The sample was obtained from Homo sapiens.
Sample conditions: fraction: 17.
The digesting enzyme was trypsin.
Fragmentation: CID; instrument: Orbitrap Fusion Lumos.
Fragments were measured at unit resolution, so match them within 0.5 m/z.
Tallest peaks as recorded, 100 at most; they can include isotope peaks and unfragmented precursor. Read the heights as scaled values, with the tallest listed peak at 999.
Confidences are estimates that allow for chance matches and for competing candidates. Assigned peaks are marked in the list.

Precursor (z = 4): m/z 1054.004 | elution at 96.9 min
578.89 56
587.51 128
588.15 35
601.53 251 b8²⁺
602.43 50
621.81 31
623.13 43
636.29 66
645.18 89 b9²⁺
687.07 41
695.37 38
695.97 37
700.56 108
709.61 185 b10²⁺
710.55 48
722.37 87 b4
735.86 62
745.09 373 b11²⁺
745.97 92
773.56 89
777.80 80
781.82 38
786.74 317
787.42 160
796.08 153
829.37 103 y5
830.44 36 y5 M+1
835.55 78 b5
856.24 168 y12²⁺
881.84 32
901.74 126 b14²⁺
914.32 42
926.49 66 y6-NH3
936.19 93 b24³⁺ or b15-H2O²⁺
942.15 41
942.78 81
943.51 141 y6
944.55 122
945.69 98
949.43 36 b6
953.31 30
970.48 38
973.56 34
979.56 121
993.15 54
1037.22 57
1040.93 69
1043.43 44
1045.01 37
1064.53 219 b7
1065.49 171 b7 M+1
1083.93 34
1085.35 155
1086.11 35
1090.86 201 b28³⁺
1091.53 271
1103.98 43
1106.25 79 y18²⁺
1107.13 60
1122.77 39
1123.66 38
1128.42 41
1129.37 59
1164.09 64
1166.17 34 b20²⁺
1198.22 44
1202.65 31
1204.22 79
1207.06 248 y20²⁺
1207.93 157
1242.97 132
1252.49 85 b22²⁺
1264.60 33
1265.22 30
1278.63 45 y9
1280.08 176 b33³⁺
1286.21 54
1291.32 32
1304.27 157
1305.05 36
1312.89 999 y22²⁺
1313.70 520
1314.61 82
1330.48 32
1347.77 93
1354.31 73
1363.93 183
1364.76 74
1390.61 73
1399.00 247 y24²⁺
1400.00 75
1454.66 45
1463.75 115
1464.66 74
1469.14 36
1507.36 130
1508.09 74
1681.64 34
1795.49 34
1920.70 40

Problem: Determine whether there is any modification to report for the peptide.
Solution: Yes - a TMT 6/10/11-plex tag on the N-terminus and a TMT 6/10/11-plex tag on K34.

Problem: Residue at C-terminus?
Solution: That is lysine (K).

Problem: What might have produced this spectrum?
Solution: [TMT6plex]-IESYLNDHSEATPDSNGSALGDRFEGYDNPENLK[TMT6plex] (prob. 0.99)

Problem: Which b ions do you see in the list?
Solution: b4, b5, b6, b7, b8, b9, b10, b11, b14, b20, b22, b28 and b33.

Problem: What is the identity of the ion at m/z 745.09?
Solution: The ion at m/z 745.09 is b11²⁺, corresponding to the first 11 residues (IESYLNDHSEA), charge 2+.